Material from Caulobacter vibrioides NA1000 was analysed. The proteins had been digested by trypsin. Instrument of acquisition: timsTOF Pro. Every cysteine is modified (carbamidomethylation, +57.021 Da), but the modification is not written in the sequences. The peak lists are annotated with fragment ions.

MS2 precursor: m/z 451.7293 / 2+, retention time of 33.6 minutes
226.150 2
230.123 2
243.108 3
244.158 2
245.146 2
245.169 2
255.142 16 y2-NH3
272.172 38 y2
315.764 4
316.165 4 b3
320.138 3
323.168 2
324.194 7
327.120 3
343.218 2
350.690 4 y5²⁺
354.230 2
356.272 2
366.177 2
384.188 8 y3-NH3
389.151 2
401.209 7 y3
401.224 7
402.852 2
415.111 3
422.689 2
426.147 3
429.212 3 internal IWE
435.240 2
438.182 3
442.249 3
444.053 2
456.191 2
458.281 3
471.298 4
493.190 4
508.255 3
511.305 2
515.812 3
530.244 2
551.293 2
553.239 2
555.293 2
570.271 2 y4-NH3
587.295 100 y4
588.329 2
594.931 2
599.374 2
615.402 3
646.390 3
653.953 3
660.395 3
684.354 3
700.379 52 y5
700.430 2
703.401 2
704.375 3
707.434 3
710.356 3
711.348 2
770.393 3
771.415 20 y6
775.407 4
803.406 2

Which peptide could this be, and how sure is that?
MAIWEPR [0.99]